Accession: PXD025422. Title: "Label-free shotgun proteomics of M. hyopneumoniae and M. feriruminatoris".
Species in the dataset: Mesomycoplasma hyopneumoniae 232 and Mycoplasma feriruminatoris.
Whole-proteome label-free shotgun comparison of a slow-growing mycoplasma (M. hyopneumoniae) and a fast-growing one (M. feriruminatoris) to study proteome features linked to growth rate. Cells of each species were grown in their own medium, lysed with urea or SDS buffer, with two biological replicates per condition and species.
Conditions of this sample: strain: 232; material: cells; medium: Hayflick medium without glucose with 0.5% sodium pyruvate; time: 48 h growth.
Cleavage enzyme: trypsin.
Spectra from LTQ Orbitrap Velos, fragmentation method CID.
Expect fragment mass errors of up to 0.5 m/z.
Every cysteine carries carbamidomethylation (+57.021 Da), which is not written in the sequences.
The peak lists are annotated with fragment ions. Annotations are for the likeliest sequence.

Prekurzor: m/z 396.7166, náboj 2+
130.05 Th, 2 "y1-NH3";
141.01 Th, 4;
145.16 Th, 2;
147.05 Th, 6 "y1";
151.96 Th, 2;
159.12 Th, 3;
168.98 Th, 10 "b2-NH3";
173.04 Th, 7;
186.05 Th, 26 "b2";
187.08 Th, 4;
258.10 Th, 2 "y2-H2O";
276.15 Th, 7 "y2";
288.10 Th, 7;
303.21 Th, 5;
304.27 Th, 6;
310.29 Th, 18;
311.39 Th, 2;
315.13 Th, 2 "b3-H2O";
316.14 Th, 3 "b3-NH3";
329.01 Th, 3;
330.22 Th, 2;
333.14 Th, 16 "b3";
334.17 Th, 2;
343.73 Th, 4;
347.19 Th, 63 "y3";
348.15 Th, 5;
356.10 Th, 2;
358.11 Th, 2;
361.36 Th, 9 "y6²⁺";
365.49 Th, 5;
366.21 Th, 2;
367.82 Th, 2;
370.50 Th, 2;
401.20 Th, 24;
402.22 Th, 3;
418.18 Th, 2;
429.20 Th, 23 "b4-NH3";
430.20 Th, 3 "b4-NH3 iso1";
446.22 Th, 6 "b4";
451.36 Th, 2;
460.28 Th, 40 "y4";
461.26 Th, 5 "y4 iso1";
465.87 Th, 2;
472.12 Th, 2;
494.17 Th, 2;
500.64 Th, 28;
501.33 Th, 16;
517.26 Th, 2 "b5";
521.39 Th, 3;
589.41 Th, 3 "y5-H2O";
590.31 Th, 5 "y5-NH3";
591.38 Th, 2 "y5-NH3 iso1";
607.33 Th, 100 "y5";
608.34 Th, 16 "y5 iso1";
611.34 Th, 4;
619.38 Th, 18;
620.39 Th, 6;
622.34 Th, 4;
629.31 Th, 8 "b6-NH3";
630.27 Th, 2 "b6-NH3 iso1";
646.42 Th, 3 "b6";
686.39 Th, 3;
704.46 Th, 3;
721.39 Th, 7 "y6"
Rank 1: ANFLAEK
Probability correct: 99%
Molecular formula: C36H57N9O11 | Theoretical neutral mass: 791.4178 Da | Error: +1.1 ppm | Explained intensity: 63% | Protein: Surface lipoprotein (p65, Q5ZZN0) | Protein positions: 206-212 | Protein's organism: Mesomycoplasma hyopneumoniae | Measured neutral mass: 791.419 Da